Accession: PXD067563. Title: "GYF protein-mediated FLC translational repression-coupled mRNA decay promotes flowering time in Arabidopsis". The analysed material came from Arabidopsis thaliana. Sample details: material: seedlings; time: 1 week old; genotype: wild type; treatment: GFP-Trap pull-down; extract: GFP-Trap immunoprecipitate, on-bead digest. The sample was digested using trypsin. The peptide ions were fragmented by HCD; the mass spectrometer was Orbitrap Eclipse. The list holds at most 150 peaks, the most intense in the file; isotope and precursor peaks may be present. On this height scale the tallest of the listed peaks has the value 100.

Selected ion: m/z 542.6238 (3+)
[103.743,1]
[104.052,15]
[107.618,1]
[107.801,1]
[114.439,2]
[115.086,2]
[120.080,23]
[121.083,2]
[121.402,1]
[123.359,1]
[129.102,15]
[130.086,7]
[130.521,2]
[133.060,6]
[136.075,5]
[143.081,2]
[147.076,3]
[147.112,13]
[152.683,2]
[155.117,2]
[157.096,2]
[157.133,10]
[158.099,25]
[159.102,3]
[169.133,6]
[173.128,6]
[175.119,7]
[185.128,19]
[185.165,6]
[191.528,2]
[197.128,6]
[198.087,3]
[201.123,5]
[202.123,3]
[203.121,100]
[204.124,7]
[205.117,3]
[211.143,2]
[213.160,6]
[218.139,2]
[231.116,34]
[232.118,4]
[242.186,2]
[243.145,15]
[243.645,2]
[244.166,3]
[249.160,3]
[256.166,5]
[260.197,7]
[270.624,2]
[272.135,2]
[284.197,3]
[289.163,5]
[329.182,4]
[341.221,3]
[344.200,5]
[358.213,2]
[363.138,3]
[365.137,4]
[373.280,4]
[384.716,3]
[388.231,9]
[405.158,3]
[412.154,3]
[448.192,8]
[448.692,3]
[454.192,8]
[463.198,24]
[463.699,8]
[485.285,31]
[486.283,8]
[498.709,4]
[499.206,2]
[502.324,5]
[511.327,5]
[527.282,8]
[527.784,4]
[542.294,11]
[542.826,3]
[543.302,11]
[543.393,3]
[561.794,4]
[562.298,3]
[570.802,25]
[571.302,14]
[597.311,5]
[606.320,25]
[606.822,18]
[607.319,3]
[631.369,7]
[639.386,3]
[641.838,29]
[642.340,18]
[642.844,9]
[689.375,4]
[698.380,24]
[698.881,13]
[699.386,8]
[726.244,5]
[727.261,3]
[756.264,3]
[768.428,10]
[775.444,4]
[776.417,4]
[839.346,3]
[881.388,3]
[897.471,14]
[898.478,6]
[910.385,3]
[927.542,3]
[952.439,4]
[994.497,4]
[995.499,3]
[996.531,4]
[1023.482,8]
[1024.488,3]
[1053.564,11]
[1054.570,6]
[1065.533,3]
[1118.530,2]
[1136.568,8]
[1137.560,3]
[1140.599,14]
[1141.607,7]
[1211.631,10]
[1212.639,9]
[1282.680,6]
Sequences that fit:
  MVLAASGVEHEELLK, probability 0.98
Molecular formula: C71H120N18O23S
Calculated mass: 1624.8494 Da
Matched intensity: 60%
Bond coverage: 13 of 14
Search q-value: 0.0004
Neutral mass: 1624.850 Da
Order not fixed by the main ion series: M1-V2
Identified fragments: 104.052 immonium M, 115.086 internal AA-CO, 129.102 y1-H2O, 130.086 y1-NH3, 143.081 internal AA, 147.112 y1, 157.096 internal GV, 157.133 internal LA-CO, 185.128 internal LA, 185.165 internal VL-CO, 203.121 a2, 204.124 a2+i, 213.160 internal VL, 231.116 b2, 232.118 b2+i, 242.186 y2-H2O, 256.166 internal LAA, 260.197 y2, 284.197 internal VLA, 344.200 b3, 373.280 y3, 384.716 y6^2, 502.324 y4, 527.282 y9^2, 527.784 y9^2+i, 561.794 y10-H2O^2, 562.298 y10-H2O^2+i, 570.802 y10^2, 571.302 y10^2+i, 597.311 y11-H2O^2, 606.320 y11^2, 606.822 y11^2+i, 607.319 y11^2+2i, 631.369 y5, 641.838 y12^2, 642.340 y12^2+i, 642.844 y12^2+2i, 689.375 y13-H2O^2, 698.380 y13^2, 698.881 y13^2+i, 699.386 y13^2+2i, 768.428 y6, 897.471 y7, 898.478 y7+i, 996.531 y8, 1053.564 y9, 1054.570 y9+i, 1140.599 y10, 1141.607 y10+i, 1211.631 y11, 1212.639 y11+i, 1282.680 y12